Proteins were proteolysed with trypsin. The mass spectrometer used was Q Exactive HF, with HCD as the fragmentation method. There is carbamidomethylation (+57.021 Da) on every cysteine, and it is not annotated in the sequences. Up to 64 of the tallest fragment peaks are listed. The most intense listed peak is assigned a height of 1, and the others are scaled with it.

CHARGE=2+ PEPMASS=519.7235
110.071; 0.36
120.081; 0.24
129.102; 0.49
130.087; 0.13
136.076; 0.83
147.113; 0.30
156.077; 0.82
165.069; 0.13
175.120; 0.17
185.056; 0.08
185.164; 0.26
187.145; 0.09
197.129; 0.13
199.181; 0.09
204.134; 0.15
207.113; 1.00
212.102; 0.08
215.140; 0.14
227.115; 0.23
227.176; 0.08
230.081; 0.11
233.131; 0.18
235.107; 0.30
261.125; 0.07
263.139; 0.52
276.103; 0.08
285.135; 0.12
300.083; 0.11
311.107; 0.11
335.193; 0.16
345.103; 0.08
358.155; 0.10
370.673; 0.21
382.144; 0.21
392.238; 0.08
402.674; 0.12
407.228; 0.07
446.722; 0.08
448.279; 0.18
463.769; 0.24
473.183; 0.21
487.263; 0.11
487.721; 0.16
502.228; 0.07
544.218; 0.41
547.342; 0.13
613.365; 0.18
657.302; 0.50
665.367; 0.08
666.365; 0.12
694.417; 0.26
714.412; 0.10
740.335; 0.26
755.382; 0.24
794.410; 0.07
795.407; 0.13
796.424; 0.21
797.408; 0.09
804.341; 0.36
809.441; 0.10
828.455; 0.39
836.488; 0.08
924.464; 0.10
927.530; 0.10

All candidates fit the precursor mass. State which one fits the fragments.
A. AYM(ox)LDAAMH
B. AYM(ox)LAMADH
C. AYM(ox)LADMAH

Answer C: AYM(ox)LADMAH.

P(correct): 99%
What each peak is: 110.071 = H immonium; 136.076 = Y immonium; 156.077 = y1; 207.113 = a2; 227.115 = y2; 233.131 = internal-M(ox)L-CO; 235.107 = b2; 261.125 = internal-M(ox)L; 311.107 = internal-YM(ox); 358.155 = y3; 370.673 = y7-CH4SO^2+; 382.144 = b3; 402.674 = y7^2+; 473.183 = y4; 487.721 = precursor-CH4SO^2+; 544.218 = y5; 657.302 = y6; 804.341 = y7